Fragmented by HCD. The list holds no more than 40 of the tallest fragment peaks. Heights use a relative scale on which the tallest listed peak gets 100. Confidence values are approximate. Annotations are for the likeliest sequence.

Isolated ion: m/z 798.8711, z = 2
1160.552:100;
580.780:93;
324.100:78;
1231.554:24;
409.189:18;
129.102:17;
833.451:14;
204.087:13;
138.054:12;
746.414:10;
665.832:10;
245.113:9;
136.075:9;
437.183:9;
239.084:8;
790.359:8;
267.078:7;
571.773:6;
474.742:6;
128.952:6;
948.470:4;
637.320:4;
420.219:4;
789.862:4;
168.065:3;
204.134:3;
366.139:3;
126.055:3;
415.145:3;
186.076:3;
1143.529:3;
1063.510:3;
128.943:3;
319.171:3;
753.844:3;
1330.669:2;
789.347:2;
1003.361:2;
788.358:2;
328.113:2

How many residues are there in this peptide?
Length: 15 residues.

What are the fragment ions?
319.171: y3 +SGR, 420.219: y4 +T, 746.414: y7 +PTK, 833.451: y8 +S, 948.470: y9 +D, 474.742: y9^2, 1063.510: y10 +D, 1160.552: y11 +P, 580.780: y11^2, 637.320: y12^2 +L, 1330.669: y13 +G, 665.832: y13^2, 267.078: b2 +CY, 324.100: b3 +G, 437.183: b4 +L, 1143.529: y11-NH3, 571.773: y11-H2O^2, 239.084: a2, 409.189: a4, 789.862: prec-H2O^2, 790.359: prec-NH3^2, 328.113: int. PDD, 415.145: int. PDDS, 136.075: immonium Y

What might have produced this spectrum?
  CYGLPDDSPTKTSGR - high, 99%